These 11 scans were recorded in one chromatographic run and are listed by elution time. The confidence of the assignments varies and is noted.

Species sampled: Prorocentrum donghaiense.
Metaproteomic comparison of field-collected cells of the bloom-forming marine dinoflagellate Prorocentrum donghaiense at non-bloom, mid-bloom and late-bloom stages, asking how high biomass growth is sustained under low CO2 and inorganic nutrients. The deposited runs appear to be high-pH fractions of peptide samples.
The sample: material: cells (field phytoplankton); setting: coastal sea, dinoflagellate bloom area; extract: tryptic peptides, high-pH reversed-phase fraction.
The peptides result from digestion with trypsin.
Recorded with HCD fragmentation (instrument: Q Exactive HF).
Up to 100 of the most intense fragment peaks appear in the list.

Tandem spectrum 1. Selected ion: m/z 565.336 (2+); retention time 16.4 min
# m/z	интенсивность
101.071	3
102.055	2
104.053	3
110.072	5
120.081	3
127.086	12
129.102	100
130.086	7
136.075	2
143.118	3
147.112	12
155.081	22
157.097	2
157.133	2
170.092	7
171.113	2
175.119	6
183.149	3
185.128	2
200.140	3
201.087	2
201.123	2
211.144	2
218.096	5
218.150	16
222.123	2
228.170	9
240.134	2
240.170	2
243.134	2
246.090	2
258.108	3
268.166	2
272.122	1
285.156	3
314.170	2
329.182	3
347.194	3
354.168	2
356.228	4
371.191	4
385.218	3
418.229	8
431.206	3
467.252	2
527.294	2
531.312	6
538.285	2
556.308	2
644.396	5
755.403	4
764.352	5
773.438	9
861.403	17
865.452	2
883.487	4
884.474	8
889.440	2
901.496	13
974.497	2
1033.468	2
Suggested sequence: VKQEIIAEAK isolated at M+1
Posterior probability: 0.99
Formula: C50H89N13O16 | Bonds covered: 8 of 9 | Observed mass: 1128.657 Da (M+1 peak)
Labelled peaks: 101.071: imm. Q, 102.055: imm. E, 129.102: y1-H2O, 130.086: y1-NH3, 147.112: y1, 200.140: y2-H2O, 201.123: y2-NH3, 211.144: b2-NH3, 218.150: y2, 228.170: b2, 272.122: internal AEA, 314.170: internal IAE, 329.182: y3-H2O, 347.194: y3, 356.228: b3, 371.191: internal QEI, 418.229: y4, 531.312: y5, 644.396: y6, 773.438: y7, 883.487: y8-H2O, 884.474: y8-NH3, 901.496: y8

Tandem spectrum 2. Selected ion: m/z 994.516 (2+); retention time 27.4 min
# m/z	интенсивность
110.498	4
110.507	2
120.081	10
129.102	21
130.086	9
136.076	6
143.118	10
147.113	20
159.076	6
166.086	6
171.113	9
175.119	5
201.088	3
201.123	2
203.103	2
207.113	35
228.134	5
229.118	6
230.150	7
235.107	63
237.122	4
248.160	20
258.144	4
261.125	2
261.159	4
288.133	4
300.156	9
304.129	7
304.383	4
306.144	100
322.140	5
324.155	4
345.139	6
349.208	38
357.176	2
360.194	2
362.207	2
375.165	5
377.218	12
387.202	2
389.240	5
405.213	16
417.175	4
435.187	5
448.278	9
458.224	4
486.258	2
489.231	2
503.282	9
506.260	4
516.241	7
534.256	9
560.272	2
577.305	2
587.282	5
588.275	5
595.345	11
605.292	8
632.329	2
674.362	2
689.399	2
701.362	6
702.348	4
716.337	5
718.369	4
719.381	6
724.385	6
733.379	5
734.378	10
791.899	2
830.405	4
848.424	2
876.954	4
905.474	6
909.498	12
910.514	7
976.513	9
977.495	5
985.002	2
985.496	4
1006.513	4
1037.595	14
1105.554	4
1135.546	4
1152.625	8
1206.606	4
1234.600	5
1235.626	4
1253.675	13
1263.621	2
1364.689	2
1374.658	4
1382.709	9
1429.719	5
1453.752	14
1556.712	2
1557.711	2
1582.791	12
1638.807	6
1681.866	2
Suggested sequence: SFAVEAETDKGKEFVTTK isolated at M+1
Posterior probability: 0.90
Formula: C88H139N21O31 | Bonds covered: 15 of 17 | Observed mass: 1987.017 Da (M+1 peak)
Labelled peaks: 120.081: imm. F, 129.102: y1-H2O, 130.086: y1-NH3, 143.118: internal AV-CO, 147.113: y1, 171.113: internal AV, 201.088: internal EA, 201.123: internal VT, 203.103: internal TT, 207.113: a2, 229.118: internal VE, 230.150: y2-H2O, 235.107: b2, 248.160: y2, 258.144: internal KE, 288.133: b3-H2O, 300.156: internal AVE, 306.144: b3, 349.208: y3, 377.218: a4, 387.202: b4-H2O, 405.213: b4, 448.278: y4, 506.260: a5, 516.241: b5-H2O, 534.256: b5, 587.282: b6-H2O, 595.345: y5, 605.292: b6, 718.369: y13-H2O^2+, 724.385: y6, 791.899: y14^2+, 876.954: y16^2+, 909.498: y8, 985.002: parent-H2O^2+, 985.496: parent-NH3^2+, 1037.595: y9, 1152.625: y10, 1235.626: a12, 1253.675: y11, 1263.621: b12, 1374.658: b13-H2O, 1382.709: y12, 1453.752: y13, 1582.791: y14, 1638.807: b15, 1681.866: y15

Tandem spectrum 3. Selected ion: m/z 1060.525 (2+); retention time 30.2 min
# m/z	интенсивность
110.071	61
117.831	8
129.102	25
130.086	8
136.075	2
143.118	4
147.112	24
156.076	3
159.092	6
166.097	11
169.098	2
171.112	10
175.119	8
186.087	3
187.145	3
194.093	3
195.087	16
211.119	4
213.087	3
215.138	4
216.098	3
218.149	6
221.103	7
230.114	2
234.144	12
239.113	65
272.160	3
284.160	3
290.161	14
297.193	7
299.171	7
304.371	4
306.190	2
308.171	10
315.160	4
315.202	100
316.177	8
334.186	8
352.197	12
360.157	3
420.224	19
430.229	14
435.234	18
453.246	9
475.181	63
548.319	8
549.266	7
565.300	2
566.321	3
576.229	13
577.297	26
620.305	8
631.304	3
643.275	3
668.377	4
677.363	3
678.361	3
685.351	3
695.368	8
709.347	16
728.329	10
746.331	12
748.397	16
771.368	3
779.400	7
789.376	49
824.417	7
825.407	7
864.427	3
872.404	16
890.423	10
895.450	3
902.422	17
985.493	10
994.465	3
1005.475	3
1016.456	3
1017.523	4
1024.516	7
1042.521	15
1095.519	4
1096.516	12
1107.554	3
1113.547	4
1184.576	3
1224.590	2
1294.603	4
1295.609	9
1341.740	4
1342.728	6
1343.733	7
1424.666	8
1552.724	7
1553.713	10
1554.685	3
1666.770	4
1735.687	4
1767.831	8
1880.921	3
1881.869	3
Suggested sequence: HTITLEEAQ[Deamidated]TMDKAEWSK isolated at M+1
Posterior probability: 0.55
Lower-ranked matches: HTITLEEAQTMDKAEWSK isolated at M+2, probability 0.30
Observed mass: 2119.035 Da (M+1 peak)
Labelled peaks for the first candidate: 110.071: imm. H, 129.102: y1-H2O, 130.086: y1-NH3, 147.112: y1, 159.092: imm. W, 211.119: a2, 221.103: b2-H2O, 234.144: y2, 239.113: b2, 334.186: b3-H2O, 352.197: b3, 420.224: y3, 435.234: b4-H2O, 453.246: b4, 548.319: b5-H2O, 549.266: y4, 566.321: b5, 620.305: y5, 677.363: b6-H2O, 678.361: b6-H2O isotope, 695.368: b6, 748.397: y6, 824.417: b7, 895.450: b8, 994.465: y8, 1095.519: y9, 1096.516: y9 isotope, 1295.609: y11, 1552.724: b14-H2O, 1553.713: b14-NH3, 1666.770: y14, 1767.831: y15

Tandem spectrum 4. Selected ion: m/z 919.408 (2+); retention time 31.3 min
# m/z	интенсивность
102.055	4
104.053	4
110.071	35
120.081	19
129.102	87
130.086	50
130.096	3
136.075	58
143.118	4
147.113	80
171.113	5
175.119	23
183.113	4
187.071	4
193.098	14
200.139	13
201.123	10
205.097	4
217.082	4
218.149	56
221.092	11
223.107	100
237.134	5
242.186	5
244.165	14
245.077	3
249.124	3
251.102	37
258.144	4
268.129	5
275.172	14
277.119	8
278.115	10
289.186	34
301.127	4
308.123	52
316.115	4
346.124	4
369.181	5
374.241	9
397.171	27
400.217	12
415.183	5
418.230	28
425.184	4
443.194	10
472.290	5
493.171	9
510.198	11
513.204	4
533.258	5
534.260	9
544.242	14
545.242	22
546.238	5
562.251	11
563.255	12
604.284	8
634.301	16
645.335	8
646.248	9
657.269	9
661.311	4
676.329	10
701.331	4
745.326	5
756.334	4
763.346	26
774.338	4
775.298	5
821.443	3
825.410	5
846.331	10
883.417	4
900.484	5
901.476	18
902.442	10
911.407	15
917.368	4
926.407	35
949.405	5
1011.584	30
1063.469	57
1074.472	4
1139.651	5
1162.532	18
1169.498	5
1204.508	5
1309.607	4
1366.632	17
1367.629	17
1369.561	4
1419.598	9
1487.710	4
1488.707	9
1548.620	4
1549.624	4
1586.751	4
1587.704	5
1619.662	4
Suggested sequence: SYGYGFVHYETDEAAK isolated at M+1
Posterior probability: 0.99
Formula: C84H113N19O28 | Bonds covered: 14 of 15 | Observed mass: 1836.801 Da (M+1 peak)
Labelled peaks: 102.055: imm. E, 110.071: imm. H, 120.081: imm. F, 129.102: y1-H2O, 130.086: y1-NH3, 136.075: imm. Y, 147.113: y1, 193.098: internal YG-CO, 200.139: y2-H2O, 201.123: y2-NH3, 205.097: internal GF, 217.082: internal TD, 218.149: y2, 221.092: internal YG, 223.107: a2, 237.134: internal VH, 245.077: internal DE, 251.102: b2, 278.115: internal GYG, 289.186: y3, 301.127: internal HY, 308.123: b3, 316.115: internal DEA, 346.124: internal ETD, 400.217: y4-H2O, 418.230: y4, 425.184: internal GYGF, 510.198: b5-H2O, 533.258: y5, 534.260: y5 isotope, 634.301: y6, 657.269: b6-H2O, 745.326: y7-H2O, 756.334: b7-H2O, 763.346: y7, 774.338: b7, 911.407: b8, 926.407: y8, 1063.469: y9, 1074.472: b9, 1162.532: y10, 1309.607: y11, 1366.632: y12, 1367.629: y12 isotope, 1419.598: b12, 1548.620: b13, 1549.624: b13 isotope, 1619.662: b14

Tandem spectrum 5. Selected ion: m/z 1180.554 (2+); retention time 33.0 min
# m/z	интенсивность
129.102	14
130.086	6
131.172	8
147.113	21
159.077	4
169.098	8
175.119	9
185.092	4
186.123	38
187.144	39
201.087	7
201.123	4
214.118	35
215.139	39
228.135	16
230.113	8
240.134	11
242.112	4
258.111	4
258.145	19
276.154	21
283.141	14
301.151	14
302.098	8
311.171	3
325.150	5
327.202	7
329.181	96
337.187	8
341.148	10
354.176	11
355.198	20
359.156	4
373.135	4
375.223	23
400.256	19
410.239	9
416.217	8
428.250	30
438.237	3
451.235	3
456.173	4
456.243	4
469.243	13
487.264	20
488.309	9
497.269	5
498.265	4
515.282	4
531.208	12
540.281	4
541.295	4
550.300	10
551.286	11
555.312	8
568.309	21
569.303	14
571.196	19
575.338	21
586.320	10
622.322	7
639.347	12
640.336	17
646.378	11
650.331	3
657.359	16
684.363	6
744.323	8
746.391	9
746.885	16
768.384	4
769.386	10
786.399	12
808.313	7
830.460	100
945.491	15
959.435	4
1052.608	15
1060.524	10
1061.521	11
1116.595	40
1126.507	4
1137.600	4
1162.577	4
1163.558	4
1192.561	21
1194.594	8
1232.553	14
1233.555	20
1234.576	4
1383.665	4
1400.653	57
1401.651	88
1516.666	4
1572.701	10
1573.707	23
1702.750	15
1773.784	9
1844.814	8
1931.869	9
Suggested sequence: TLNVSAAEGDPAGDDDPSASLVEK isolated at M+2
Posterior probability: 0.99
Formula: C97H156N26O42 | Bonds covered: 18 of 23 | Observed mass: 2359.093 Da (M+2 peak)
Labelled peaks: 129.102: y1-H2O, 130.086: y1-NH3, 147.113: y1, 159.077: internal SA, 169.098: internal PA, 185.092: internal PS, 186.123: internal NV-CO, 187.144: a2, 201.087: internal AE, 201.123: internal SL, 214.118: internal NV, 215.139: b2, 228.135: internal LN, 230.113: internal SAA, 258.145: y2-H2O, 276.154: y2, 283.141: internal NVS-H2O, 301.151: internal NVS, 302.098: internal EGD, 311.171: b3-H2O, 327.202: internal LNV, 329.181: b3, 341.148: internal GDPA, 359.156: internal SAAE, 373.135: internal AEGD, 375.223: y3, 400.256: a4, 410.239: b4-H2O, 428.250: b4, 456.173: internal PAGDD, 456.243: internal PSASL, 488.309: y4, 497.269: b5-H2O, 515.282: b5, 555.312: internal PSASLV, 568.309: b6-H2O, 571.196: internal PAGDDD, 575.338: y5, 586.320: b6, 639.347: b7-H2O, 640.336: b7-NH3, 646.378: y6, 657.359: b7, 768.384: b8-H2O, 769.386: b8-H2O isotope, 786.399: b8, 830.460: y8, 945.491: y9, 1060.524: y10, 1061.521: y10 isotope, 1232.553: y12, 1233.555: y12 isotope, 1400.653: y14, 1401.651: y14 isotope, 1572.701: y16, 1573.707: y16 isotope

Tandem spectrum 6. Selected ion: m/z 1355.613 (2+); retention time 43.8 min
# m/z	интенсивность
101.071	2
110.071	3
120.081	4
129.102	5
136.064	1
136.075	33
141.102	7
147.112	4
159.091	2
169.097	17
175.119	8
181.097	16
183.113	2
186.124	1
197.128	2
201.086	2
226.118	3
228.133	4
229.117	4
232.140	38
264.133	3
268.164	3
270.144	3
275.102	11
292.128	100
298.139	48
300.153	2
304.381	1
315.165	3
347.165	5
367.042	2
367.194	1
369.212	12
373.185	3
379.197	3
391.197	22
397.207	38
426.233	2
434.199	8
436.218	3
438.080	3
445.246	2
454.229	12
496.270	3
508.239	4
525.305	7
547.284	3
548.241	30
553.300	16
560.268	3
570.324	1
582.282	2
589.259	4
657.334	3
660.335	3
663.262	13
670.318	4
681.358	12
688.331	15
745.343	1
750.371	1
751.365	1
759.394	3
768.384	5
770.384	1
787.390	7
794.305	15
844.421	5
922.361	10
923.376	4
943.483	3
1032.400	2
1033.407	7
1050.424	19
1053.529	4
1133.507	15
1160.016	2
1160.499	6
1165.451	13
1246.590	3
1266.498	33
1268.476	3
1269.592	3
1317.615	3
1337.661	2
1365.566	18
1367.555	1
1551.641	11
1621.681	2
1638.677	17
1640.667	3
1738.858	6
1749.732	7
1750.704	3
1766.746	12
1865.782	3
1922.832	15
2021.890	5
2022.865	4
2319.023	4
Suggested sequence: YQVPAEVGVQSWVTDQQMDNSDGR isolated at M+1
Posterior probability: 0.99
Formula: C114H173N33O42S | Bonds covered: 20 of 23 | Observed mass: 2709.211 Da (M+1 peak)
Labelled peaks: 101.071: imm. Q, 136.075: imm. Y, 141.102: internal PA-CO, 159.091: imm. W, 169.097: internal PA, 175.119: y1, 197.128: internal VP, 201.086: internal AE, 228.133: internal QV, 229.117: internal EV, 232.140: y2, 264.133: a2, 268.164: internal VPA, 275.102: b2-NH3, 292.128: b2, 298.139: internal PAE, 300.153: internal AEV, 315.165: internal VQS, 347.165: y3, 373.185: b3-H2O, 391.197: b3, 397.207: internal VPAE, 434.199: y4, 454.229: internal PAEVG, 548.241: y5, 553.300: internal PAEVGV, 660.335: a6, 663.262: y6, 670.318: b6-H2O, 688.331: b6, 787.390: b7, 794.305: y7, 844.421: b8, 922.361: y8, 943.483: b9, 1033.407: y9-NH3, 1050.424: y9, 1053.529: b10-H2O, 1160.016: y21^2+, 1165.451: y10, 1266.498: y11, 1365.566: y12, 1551.641: y13, 1638.677: y14, 1766.746: y15, 1865.782: y16, 1922.832: y17, 2021.890: y18, 2319.023: y21

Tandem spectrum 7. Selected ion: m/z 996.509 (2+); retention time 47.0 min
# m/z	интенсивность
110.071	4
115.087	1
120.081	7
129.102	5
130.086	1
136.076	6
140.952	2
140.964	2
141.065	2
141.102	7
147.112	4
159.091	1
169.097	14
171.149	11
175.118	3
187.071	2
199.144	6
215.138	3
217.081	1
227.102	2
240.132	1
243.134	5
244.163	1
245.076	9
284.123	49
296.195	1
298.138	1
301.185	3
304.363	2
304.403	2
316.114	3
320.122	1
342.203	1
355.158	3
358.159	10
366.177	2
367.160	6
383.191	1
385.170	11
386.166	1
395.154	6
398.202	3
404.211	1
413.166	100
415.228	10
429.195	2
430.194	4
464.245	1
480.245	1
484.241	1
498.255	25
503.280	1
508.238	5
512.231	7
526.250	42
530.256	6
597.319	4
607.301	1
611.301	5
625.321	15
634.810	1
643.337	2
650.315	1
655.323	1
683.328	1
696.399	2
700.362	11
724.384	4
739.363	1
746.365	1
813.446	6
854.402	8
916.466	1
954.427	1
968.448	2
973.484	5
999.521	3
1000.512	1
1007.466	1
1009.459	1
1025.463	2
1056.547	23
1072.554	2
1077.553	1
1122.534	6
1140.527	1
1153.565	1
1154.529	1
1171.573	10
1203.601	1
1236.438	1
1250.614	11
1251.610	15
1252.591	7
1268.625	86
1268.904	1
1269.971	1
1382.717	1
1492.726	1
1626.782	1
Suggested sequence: VVPADQ[Deamidated]IPDGWLGLDNGPK
Posterior probability: 0.90
Formula: C90H138N22O29 | Bonds covered: 15 of 18 | Observed mass: 1991.003 Da
Labelled peaks: 129.102: y1-H2O, 130.086: y1-NH3, 147.112: y1, 159.091: imm. W, 171.149: a2, 199.144: b2, 244.163: y2, 284.123: internal PAD, 296.195: b3, 301.185: y3, 316.114: internal ADQ[Deamidated], 358.159: internal DQ[Deamidated]I, 383.191: internal VPAD, 398.202: y4-NH3, 413.166: internal PADQ[Deamidated], 415.228: y4, 429.195: internal ADQ[Deamidated]I, 464.245: b5-H2O, 526.250: internal PADQ[Deamidated]I, 530.256: y5, 611.301: b6, 625.321: y6-H2O, 634.810: y12^2+, 643.337: y6, 683.328: y7-NH3, 700.362: y7, 724.384: b7, 813.446: y8, 999.521: y9, 1056.547: y10, 1153.565: y11-H2O, 1154.529: y11-NH3, 1171.573: y11, 1250.614: y12-H2O, 1251.610: y12-NH3, 1268.625: y12, 1492.726: y14-H2O

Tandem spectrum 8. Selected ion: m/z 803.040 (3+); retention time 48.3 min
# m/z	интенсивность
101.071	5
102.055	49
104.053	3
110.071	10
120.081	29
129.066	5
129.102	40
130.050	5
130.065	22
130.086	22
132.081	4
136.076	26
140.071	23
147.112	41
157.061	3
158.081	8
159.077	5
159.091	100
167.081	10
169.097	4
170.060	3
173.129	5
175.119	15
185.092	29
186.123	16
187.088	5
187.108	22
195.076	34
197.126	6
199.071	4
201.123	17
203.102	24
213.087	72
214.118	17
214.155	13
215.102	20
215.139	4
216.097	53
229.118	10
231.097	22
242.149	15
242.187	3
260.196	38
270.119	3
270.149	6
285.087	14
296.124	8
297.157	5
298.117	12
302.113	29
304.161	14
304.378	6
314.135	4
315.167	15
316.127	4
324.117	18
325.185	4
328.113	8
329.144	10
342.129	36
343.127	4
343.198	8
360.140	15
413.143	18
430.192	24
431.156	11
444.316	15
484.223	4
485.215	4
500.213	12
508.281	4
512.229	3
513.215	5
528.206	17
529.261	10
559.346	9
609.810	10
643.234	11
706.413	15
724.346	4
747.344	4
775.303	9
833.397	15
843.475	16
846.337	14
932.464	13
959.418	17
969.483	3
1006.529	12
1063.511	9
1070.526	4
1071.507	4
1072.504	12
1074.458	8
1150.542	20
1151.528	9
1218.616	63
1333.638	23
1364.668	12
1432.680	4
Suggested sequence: ETEWDVTNPDPDYHFDAILK isolated at M+2
Posterior probability: 0.98
Formula: C109H153N25O37 | Bonds covered: 11 of 19 | Observed mass: 2406.098 Da (M+2 peak)
Labelled peaks: 102.055: a1, 110.071: imm. H, 120.081: imm. F, 129.102: y1-H2O, 130.086: y1-NH3, 136.076: imm. Y, 147.112: y1, 159.091: imm. W, 173.129: internal VT-CO, 187.108: internal DV-CO, 201.123: internal VT, 203.102: a2, 213.087: b2-H2O, 215.102: internal DV, 216.097: internal TN, 231.097: b2, 242.187: y2-H2O, 260.196: y2, 297.157: internal VTN-H2O, 298.117: internal EW-H2O, 302.113: internal WD, 315.167: internal VTN, 316.127: internal EW, 328.113: internal DPD, 342.129: b3-H2O, 360.140: b3, 413.143: internal EWD-H2O, 430.192: internal DVTN, 431.156: internal EWD, 444.316: y4, 528.206: b4-H2O, 559.346: y5, 609.810: y10^2+, 643.234: b5-H2O, 706.413: y6, 775.303: internal PDYHFD, 843.475: y7, 1006.529: y8, 1218.616: y10, 1333.638: y11

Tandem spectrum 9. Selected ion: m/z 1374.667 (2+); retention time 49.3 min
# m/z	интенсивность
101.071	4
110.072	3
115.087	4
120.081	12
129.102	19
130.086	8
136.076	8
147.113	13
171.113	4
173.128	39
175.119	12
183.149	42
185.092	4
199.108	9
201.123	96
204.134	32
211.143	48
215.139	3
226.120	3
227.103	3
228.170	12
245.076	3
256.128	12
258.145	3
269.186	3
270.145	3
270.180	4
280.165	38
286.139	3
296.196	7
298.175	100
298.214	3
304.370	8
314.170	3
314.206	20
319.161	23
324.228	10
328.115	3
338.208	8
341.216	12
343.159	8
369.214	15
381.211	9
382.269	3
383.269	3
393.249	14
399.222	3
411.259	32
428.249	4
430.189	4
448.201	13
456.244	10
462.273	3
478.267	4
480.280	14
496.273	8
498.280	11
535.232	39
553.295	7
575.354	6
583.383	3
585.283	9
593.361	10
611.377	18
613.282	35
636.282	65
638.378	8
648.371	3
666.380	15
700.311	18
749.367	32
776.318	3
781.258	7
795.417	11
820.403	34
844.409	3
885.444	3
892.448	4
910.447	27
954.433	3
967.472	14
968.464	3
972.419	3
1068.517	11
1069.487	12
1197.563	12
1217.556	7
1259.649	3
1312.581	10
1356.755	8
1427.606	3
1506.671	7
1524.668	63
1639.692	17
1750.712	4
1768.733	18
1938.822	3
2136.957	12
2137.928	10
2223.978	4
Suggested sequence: TVLPLSPTGIEDPDDETFALTSEDGK isolated at M+1
Posterior probability: 0.99
Formula: C119H187N27O47 | Bonds covered: 22 of 25 | Observed mass: 2747.319 Da (M+1 peak)
Labelled peaks: 120.081: imm. F, 129.102: y1-H2O, 130.086: y1-NH3, 147.113: y1, 171.113: internal GI, 173.128: a2, 183.149: internal LP-CO, 185.092: internal SP, 199.108: internal PT, 201.123: b2, 204.134: y2, 211.143: internal LP, 215.139: internal LT, 245.076: internal ED, 256.128: internal PTG, 280.165: internal PLS-H2O, 286.139: internal SPT, 296.196: b3-H2O, 298.175: internal PLS, 314.206: b3, 319.161: y3, 324.228: internal LPL, 328.115: internal DPD, 343.159: internal SPTG, 369.214: internal PTGI, 393.249: b4-H2O, 399.222: internal LSPT, 411.259: b4, 430.189: y4-H2O, 448.201: y4, 496.273: internal PLSPT, 535.232: y5, 553.295: internal PLSPTG, 583.383: a6, 593.361: b6-H2O, 611.377: b6, 613.282: internal PTGIED, 636.282: y6, 749.367: y7, 820.403: y8, 967.472: y9, 1068.517: y10, 1197.563: y11, 1217.556: y23^2+, 1312.581: y12, 1427.606: y13, 1506.671: y14-H2O, 1524.668: y14, 1639.692: y15, 1750.712: y16-H2O, 1768.733: y16, 1938.822: y18, 2136.957: y20, 2223.978: y21

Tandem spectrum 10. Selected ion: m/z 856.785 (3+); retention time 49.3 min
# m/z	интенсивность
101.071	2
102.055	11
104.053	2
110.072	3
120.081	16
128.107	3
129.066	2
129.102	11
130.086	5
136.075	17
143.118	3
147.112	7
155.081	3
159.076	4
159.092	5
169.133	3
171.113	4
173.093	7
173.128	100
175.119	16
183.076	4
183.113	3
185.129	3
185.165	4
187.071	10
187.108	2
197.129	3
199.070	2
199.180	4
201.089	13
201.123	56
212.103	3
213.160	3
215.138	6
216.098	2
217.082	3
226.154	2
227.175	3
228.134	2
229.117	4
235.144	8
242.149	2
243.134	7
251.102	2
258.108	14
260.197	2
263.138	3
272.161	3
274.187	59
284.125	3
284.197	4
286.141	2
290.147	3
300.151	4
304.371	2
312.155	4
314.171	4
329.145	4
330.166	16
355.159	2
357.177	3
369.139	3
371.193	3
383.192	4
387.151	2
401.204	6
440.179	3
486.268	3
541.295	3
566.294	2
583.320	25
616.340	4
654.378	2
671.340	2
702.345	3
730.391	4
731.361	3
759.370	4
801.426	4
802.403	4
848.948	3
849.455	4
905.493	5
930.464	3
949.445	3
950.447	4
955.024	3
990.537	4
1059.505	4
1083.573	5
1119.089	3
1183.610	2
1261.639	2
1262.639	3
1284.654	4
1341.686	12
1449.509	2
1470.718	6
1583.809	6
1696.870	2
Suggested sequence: SLEAGEAVLLLEGPKEEAFPPDVR isolated at M+2
Posterior probability: 0.99
Formula: C115H184N28O38 | Bonds covered: 19 of 23 | Observed mass: 2567.333 Da (M+2 peak)
Labelled peaks: 101.071: internal AG-CO, 102.055: imm. E, 120.081: imm. F, 129.066: internal AG, 143.118: internal AV-CO, 155.081: internal GP, 159.076: internal GE-CO, 171.113: internal AV, 173.093: internal EA-CO, 173.128: a2, 175.119: y1, 183.076: internal EA-H2O, 183.113: b2-H2O, 185.165: internal VL-CO, 187.071: internal GE, 199.180: internal LL-CO, 201.089: internal EA, 201.123: b2, 213.160: internal VL, 215.138: internal LE-CO, 226.154: internal PK, 227.175: internal LL, 243.134: internal LE, 258.108: internal EAG, 274.187: y2, 284.125: internal EGP, 284.197: internal AVL, 312.155: b3-H2O, 314.171: internal LEA, 329.145: internal AGEA, 330.166: b3, 357.177: internal GEAV, 371.193: internal LEAG, 383.192: b4-H2O, 387.151: internal EAGE, 401.204: b4, 486.268: y4, 566.294: y5-NH3, 583.320: y5, 671.340: y12^2+, 702.345: internal PKEEAF, 730.391: y6, 801.426: y7, 848.948: y15^2+, 849.455: y15^2+ isotope, 905.493: y16^2+, 930.464: y8, 955.024: y17^2+, 990.537: y18^2+, 1059.505: y9, 1083.573: y20^2+, 1119.089: y21^2+, 1183.610: y22^2+, 1284.654: y11, 1341.686: y12, 1470.718: y13, 1583.809: y14, 1696.870: y15

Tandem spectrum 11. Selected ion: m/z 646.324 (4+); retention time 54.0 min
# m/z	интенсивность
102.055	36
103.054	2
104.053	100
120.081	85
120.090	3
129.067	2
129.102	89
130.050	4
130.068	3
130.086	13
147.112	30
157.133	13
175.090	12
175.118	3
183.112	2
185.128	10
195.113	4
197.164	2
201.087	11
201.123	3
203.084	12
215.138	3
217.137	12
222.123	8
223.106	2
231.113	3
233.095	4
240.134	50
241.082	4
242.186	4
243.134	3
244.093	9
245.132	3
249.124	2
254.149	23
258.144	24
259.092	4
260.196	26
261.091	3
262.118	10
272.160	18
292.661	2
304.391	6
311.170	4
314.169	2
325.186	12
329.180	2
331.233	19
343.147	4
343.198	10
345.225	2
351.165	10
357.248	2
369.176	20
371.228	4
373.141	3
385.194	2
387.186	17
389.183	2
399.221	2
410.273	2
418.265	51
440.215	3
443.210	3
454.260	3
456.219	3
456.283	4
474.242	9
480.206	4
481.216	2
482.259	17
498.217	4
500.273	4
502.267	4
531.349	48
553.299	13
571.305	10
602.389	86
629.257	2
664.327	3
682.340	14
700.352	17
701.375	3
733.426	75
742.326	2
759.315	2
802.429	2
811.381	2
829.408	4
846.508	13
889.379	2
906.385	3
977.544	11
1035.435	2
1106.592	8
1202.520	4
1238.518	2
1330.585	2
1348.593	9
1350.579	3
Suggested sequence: EKELAEFN[Deamidated]EEEKEMLQALSALK isolated at M+2
Posterior probability: 0.45
Lower-ranked matches: EKELAEFNEEEKEMLQ[Deamidated]ALSALK isolated at M+2, probability 0.30; EKELAEFNEEEKEMLQALSALK isolated at M+3, probability 0.10
Observed mass: 2581.267 Da (M+2 peak)
Labelled peaks for the first candidate: 102.055: a1, 104.053: imm. M, 120.081: imm. F, 129.102: y1-H2O, 130.086: y1-NH3, 147.112: y1, 157.133: internal LA-CO, 185.128: internal LA, 201.087: internal AE, 201.123: y4-NH3^2+, 215.138: internal EL-CO, 217.137: internal ML-CO, 233.095: internal EM-CO, 240.134: b2-H2O, 241.082: internal EE-H2O, 242.186: y2-H2O, 243.134: internal EL, 245.132: internal ML, 254.149: internal ALS-H2O, 258.144: b2, 259.092: internal EE, 260.196: y2, 261.091: internal EM, 272.160: internal ALS, 314.169: internal ELA, 331.233: y3, 343.198: internal ALSA, 369.176: b3-H2O, 371.228: internal KEL, 387.186: b3, 389.183: internal KEM, 418.265: y4, 443.210: internal ELAE, 482.259: b4-H2O, 500.273: b4, 502.267: internal KEML, 531.349: y5, 553.299: b5-H2O, 571.305: b5, 602.389: y6, 682.340: b6-H2O, 700.352: b6, 829.408: b7-H2O, 1202.520: b10-H2O